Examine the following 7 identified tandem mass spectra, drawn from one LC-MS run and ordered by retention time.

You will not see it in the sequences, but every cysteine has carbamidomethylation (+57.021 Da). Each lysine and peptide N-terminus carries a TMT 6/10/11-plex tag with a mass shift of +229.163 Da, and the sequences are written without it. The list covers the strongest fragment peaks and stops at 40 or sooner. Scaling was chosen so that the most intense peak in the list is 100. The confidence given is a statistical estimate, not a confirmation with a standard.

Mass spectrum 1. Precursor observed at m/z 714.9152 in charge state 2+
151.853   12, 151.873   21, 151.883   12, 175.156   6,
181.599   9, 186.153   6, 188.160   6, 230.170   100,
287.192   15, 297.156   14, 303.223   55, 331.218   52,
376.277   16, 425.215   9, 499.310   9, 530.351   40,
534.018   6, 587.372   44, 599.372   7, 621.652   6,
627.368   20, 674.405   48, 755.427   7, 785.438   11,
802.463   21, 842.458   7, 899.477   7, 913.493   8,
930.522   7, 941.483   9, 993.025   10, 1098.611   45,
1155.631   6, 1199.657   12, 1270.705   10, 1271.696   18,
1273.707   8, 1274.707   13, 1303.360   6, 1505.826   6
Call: TPAQQSGPGK [near certain]
PTMs: only the fixed ones | Theoretical neutral mass: 1427.8138 Da
Ion assignments: 230.170 [whole tag], 297.156 [int. PAQ], 303.223 [a1], 331.218 [b1], 376.277 [y1], 425.215 [int. PAQQ], 499.310 [b3], 530.351 [y3], 587.372 [y4], 599.372 [a4], 627.368 [b4], 674.405 [y5], 755.427 [b5], 785.438 [y6-NH3], 802.463 [y6], 842.458 [b6], 899.477 [b7], 913.493 [y7-NH3], 930.522 [y7], 1098.611 [y9]

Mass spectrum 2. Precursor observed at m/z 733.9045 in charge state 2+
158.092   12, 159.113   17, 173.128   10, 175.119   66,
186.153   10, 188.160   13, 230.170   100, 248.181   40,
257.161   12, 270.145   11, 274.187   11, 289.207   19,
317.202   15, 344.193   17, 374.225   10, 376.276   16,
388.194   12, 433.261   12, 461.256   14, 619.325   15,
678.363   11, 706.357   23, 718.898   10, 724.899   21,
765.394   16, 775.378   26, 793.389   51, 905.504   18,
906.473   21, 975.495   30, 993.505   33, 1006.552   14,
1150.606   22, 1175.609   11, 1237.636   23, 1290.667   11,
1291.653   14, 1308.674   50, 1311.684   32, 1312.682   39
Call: SGSTGSSLSISVR [near certain]
PTMs: only the fixed ones | Theoretical neutral mass: 1465.7939 Da
Ion assignments: 158.092 [y1-NH3], 175.119 [y1], 230.170 [whole tag], 257.161 [y2-NH3], 274.187 [y2], 289.207 [a1], 317.202 [b1], 344.193 [y3-NH3], 374.225 [b2], 433.261 [a3], 461.256 [b3], 619.325 [b5], 678.363 [a6], 706.357 [b6], 724.899 [precursor-H2O²⁺], 765.394 [a7], 775.378 [b7-H2O], 793.389 [b7], 905.504 [y9], 906.473 [b8], 975.495 [b9-H2O], 993.505 [b9], 1006.552 [y10], 1150.606 [y12], 1175.609 [b11-H2O]

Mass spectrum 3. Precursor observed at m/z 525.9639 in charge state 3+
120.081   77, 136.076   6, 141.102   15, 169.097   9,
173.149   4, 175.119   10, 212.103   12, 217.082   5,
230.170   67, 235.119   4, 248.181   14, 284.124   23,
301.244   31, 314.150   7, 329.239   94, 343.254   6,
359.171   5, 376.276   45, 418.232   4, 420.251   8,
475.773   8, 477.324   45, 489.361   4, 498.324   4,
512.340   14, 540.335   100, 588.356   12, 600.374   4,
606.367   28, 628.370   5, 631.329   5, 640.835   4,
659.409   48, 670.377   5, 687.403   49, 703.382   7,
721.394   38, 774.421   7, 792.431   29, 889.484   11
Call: VPNFPADETK [near certain]
PTMs: only the fixed ones | Theoretical neutral mass: 1574.8710 Da
Ion assignments: 120.081 [immonium F], 141.102 [int. PA-CO], 169.097 [int. PA], 212.103 [int. PN], 230.170 [whole tag], 284.124 [int. PAD], 301.244 [a1], 329.239 [b1], 359.171 [int. PNF], 376.276 [y1], 477.324 [y2], 512.340 [a3], 540.335 [b3], 588.356 [y3-H2O], 606.367 [y3], 659.409 [a4], 670.377 [b4-NH3], 687.403 [b4], 703.382 [y4-H2O], 721.394 [y4], 774.421 [y5-H2O], 792.431 [y5], 889.484 [y6]

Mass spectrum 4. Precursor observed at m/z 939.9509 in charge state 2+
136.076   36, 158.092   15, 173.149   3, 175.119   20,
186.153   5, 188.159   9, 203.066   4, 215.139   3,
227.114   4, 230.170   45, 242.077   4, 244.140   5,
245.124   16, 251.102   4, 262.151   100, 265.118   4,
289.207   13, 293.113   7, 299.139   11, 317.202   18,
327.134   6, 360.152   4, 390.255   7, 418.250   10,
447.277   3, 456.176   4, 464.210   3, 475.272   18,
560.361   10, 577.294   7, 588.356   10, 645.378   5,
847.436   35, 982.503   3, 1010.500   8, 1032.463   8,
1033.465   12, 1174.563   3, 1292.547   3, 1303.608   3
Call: STGLGSDYYELSDSR [near certain]
PTMs: only the fixed ones | Theoretical neutral mass: 1877.8846 Da
Ion assignments: 136.076 [immonium Y], 158.092 [y1-NH3], 175.119 [y1], 203.066 [int. SD], 230.170 [whole tag], 244.140 [y2-H2O], 245.124 [y2-NH3], 262.151 [y2], 265.118 [int. YE-CO], 289.207 [a1], 293.113 [int. YE], 299.139 [int. YY-CO], 317.202 [b1], 327.134 [int. YY], 360.152 [y3-NH3], 390.255 [a2], 418.250 [b2], 447.277 [a3], 456.176 [int. YYE], 464.210 [y4], 475.272 [b3], 560.361 [a4], 577.294 [y5], 588.356 [b4], 645.378 [b5], 847.436 [b7], 982.503 [a8], 1010.500 [b8], 1032.463 [y8]

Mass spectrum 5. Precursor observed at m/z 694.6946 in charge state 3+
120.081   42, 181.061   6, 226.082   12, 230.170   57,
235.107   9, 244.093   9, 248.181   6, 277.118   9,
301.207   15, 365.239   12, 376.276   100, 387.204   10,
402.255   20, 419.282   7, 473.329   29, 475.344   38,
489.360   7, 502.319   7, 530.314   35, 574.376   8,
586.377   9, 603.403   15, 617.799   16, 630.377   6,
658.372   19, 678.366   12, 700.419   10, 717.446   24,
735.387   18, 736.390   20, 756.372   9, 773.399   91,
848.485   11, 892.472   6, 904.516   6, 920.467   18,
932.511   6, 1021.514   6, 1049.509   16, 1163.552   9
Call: ATQQDFENAMNQVK [near certain]
PTMs: only the fixed ones | Theoretical neutral mass: 2081.0617 Da
Ion assignments: 120.081 [immonium F], 230.170 [whole tag], 244.093 [int. QD], 277.118 [int. FE], 301.207 [b1], 376.276 [y1], 402.255 [b2], 475.344 [y2], 502.319 [a3], 530.314 [b3], 586.377 [y3-NH3], 603.403 [y3], 630.377 [a4], 658.372 [b4], 700.419 [y4-NH3], 717.446 [y4], 756.372 [b5-NH3], 773.399 [b5], 848.485 [y5], 892.472 [a6], 920.467 [b6], 1021.514 [a7], 1049.509 [b7], 1163.552 [b8]

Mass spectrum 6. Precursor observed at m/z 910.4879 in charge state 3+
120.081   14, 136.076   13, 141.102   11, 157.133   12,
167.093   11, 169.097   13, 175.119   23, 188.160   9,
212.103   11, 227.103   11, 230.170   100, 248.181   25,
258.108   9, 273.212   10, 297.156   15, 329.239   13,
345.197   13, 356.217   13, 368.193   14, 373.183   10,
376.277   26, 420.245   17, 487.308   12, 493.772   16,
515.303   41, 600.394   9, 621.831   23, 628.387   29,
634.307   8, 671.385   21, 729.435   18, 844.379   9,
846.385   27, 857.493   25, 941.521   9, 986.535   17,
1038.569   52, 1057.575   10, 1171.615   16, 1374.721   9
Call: VGELTQEANALAAGHPAQAPAINTR [near certain]
PTMs: only the fixed ones | Theoretical neutral mass: 2728.4459 Da
Ion assignments: 141.102 [int. PA-CO], 169.097 [int. PA], 175.119 [y1], 230.170 [whole tag], 258.108 [int. QE], 297.156 [int. PAQ], 329.239 [b1], 368.193 [int. PAQA], 373.183 [y3-NH3], 487.308 [a3], 515.303 [b3], 600.394 [a4], 628.387 [b4], 671.385 [y6], 729.435 [b5], 857.493 [b6], 941.521 [y9], 986.535 [b7], 1038.569 [y10], 1057.575 [b8], 1171.615 [b9], 1374.721 [y14]

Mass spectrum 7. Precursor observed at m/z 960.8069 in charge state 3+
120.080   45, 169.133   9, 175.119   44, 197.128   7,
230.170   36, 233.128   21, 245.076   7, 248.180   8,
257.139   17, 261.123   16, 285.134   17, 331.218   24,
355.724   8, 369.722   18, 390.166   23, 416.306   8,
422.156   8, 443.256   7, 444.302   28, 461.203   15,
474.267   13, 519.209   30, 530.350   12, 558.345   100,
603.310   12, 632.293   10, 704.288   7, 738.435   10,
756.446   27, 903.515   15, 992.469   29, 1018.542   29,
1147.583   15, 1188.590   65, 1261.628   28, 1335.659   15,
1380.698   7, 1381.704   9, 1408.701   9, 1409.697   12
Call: TLNPTFDENFHFPVPYEELADR [near certain]
PTMs: only the fixed ones | Theoretical neutral mass: 2879.3969 Da
Ion assignments: 120.080 [immonium F], 169.133 [int. PV-CO], 175.119 [y1], 197.128 [int. PV], 230.170 [whole tag], 233.128 [int. PY-CO], 245.076 [int. DE], 257.139 [int. FH-CO], 261.123 [int. PY], 285.134 [int. FH], 331.218 [b1], 390.166 [int. PYE], 416.306 [a2], 422.156 [int. YEE], 444.302 [b2], 461.203 [int. PTFD], 474.267 [y4], 519.209 [int. PYEE], 530.350 [a3], 558.345 [b3], 603.310 [y5], 632.293 [int. PYEEL], 704.288 [int. PTFDEN], 738.435 [b5-H2O], 756.446 [b5], 903.515 [b6], 992.469 [y8], 1018.542 [b7], 1147.583 [b8], 1188.590 [y10], 1261.628 [b9], 1335.659 [y11], 1380.698 [a10], 1381.704 [a10 iso1], 1408.701 [b10], 1409.697 [b10 iso1]

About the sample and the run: The sample was prepared from Rattus norvegicus. Recorded for this sample: material: whole brain. Digestion was done with trypsin. The spectra come from Orbitrap Fusion, and fragmentation was by HCD.